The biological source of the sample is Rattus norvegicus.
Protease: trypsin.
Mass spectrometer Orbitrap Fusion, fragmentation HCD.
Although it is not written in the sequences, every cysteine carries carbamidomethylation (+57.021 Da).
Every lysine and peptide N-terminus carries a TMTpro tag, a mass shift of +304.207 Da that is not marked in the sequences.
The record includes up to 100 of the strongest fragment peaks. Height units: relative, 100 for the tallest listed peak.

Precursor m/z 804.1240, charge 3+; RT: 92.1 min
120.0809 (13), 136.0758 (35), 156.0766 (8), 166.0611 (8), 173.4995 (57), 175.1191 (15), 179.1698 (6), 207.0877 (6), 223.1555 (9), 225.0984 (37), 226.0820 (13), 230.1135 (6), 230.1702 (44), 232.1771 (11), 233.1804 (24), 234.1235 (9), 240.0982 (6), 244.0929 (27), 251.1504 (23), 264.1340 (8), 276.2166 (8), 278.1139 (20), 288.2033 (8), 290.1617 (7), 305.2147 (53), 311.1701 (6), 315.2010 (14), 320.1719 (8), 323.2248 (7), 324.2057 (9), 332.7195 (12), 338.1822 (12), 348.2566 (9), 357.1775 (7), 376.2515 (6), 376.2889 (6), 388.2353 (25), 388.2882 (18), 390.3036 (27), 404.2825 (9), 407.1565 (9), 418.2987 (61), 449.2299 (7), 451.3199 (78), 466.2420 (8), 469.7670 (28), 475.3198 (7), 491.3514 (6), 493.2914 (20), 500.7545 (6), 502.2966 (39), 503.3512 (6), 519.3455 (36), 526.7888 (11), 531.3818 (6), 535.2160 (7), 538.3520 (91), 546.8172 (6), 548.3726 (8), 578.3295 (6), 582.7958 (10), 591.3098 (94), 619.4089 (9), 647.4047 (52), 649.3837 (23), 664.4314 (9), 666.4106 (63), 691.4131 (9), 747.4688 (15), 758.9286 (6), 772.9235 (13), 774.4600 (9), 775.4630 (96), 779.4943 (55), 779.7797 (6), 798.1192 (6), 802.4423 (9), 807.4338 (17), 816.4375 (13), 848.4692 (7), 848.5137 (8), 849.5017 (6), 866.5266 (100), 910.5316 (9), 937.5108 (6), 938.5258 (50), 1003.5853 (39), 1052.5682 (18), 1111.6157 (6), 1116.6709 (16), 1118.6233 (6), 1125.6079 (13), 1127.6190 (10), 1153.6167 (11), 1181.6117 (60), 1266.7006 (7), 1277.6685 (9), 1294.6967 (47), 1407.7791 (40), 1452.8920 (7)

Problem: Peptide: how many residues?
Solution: 15 residues.

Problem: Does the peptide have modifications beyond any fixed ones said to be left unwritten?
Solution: Nope.

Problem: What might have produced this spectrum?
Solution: LTQQYNELLHSLQSK [0.99]

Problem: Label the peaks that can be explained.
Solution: imm(Y) 136.0758; int HS-H2O 207.0877; int LH-CO 223.1555; int HS 225.0984; int NE-H2O 226.0820; int TQ 230.1135; int NE 244.0929; int LH 251.1504; int YN 278.1139; intact tag 305.2147; int LHS-H2O 320.1719; int LHS 338.1822; int NEL 357.1775; a1 390.3036; int YNE 407.1565; b1 418.2987; y1 451.3199; int HSLQ 466.2420; a2 491.3514; y6-H2O^2 493.2914; y6^2 502.2966; b2 519.3455; int QYNE 535.2160; y2 538.3520; a3 619.4089; b3 647.4047; y3-NH3 649.3837; y3 666.4106; a4 747.4688; b10^2 772.9235; b4 775.4630; y4 779.4943; precursor-H2O^3 798.1192; b11-H2O^2 807.4338; b11^2 816.4375; y5-H2O 848.5137; y5-NH3 849.5017; y5 866.5266; a5 910.5316; y13-H2O^2 937.5108; b5 938.5258; y6 1003.5853; b6 1052.5682; y7 1116.6709; a7 1153.6167; b7 1181.6117; a8 1266.7006; b8-NH3 1277.6685; b8 1294.6967; b9 1407.7791

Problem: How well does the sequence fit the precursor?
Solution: Compared with the calculated m/z (804.1244), the error amounts to -0.5 ppm.

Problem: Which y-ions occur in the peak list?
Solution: y1, y2, y3, y4, y5, y6 and y7.

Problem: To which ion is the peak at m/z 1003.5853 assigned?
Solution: Peak at m/z 1003.5853, assigned y6: the last 6 residues (HSLQSK), charge 1+.